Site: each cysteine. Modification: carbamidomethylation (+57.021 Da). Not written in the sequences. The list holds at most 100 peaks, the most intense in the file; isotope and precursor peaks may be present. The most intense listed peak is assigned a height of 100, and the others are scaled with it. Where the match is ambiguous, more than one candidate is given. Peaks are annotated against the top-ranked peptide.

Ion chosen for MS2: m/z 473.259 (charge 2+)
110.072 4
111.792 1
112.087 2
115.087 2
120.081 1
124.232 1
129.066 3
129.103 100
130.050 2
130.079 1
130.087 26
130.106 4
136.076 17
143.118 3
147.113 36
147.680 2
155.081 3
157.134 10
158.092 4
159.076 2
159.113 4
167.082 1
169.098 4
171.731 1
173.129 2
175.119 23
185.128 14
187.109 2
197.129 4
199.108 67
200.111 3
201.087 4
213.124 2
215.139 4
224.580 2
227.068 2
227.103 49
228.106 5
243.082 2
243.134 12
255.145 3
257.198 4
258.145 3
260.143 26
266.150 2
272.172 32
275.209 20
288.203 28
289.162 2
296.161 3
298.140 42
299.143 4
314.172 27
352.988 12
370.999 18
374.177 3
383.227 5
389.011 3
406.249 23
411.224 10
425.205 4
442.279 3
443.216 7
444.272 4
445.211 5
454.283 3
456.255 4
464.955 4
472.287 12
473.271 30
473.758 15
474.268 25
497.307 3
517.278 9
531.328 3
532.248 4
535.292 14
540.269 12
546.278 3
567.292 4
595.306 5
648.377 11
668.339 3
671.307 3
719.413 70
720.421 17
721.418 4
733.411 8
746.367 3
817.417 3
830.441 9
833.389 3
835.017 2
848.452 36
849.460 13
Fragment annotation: y(1)-H2O (129.103) | y(6) (719.413) | a(2) (199.108) | b(2) (227.103) | b(3) (298.140) | y(1) (147.113) | y(7) (848.452) | internal EAL (314.172) | internal MK (260.143) | y(1)-NH3 (130.087) | y(3) (406.249) | y(2) (275.209) | y(6) isotope (720.421) | y(4) (535.292) | internal AL (185.128) | y(7) isotope (849.460) | internal LE (243.134) | b(5) (540.269) | y(5) (648.377) | internal AL-CO (157.134) | b(4) (411.224) | y(7)-H2O (830.441) | y(4)-H2O (517.278) | internal EALE (443.216) | internal ALEM (445.211) | a(4) (383.227) | b(2) isotope (228.106) | b(3) isotope (299.143) | internal EA (201.087) | y(2)-H2O (257.198) | internal LE-CO (215.139) | y(6) 2nd isotope (721.418) | b(6) (671.307) | internal LEM (374.177) | internal EAL-H2O (296.161) | a(2) isotope (200.111)
Peptide: PEALEMKK
Est. probability: 0.99
Could also be: none
Modifications: none; Formula: C41H72N10O13S; Share of listed intensity explained: 67%; Cleavages seen: 7 of 7; Source protein: Gamma-aminobutyric acid receptor subunit alpha-3 (GABRA3, P34903); Residues: 375-382; Order taken from the database: none

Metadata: The sample was sourced from Homo sapiens. The fragments were produced by HCD.